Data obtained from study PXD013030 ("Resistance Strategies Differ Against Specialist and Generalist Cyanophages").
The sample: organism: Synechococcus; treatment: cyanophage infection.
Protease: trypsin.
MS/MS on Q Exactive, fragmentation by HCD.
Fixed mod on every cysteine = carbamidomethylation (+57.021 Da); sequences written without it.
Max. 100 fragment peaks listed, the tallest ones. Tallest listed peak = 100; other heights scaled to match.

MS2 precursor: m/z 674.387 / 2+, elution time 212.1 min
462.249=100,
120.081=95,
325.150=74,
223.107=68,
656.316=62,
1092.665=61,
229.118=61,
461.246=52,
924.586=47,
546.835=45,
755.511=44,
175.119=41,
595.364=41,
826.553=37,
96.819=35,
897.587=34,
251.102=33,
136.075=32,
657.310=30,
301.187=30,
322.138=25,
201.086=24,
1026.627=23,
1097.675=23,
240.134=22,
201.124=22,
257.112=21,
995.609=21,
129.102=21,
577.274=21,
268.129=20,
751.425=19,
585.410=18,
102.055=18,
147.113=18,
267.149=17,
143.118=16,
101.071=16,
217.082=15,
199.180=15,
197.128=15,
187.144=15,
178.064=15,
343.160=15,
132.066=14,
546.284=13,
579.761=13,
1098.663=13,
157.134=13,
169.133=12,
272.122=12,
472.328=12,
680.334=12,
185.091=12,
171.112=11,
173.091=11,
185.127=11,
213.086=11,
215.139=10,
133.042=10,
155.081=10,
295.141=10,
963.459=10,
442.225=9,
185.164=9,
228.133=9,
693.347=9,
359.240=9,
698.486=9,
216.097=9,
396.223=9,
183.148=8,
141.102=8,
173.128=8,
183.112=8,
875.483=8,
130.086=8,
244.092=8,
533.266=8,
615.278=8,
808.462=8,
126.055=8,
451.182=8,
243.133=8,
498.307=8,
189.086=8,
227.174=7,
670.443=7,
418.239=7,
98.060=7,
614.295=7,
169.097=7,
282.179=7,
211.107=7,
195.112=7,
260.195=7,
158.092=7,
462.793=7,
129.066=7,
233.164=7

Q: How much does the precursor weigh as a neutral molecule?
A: Applying (m/z − 1.00728) × 2 yields 1346.759 Da.

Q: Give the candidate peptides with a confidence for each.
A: SYAEAAGLLLALR (prob. 99%)

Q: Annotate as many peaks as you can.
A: 102.055 (Imm-E), 136.075 (Imm-Y), 158.092 (y1-NH3), 175.119 (y1), 223.107 (a2), 251.102 (b2), 272.122 (int. AEA), 322.138 (b3), 343.160 (int. AEAA), 359.240 (y3), 451.182 (b4), 472.328 (y4), 585.410 (y5), 698.486 (y6), 755.511 (y7), 826.553 (y8), 897.587 (y9), 1026.627 (y10), 1097.675 (y11)

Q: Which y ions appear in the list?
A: y1, y3, y4, y5, y6, y7, y8, y9, y10 and y11.

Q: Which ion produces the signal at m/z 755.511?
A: The ion y7 gives the peak at m/z 755.511; it corresponds to the last 7 residues (GLLLALR), charge 1+.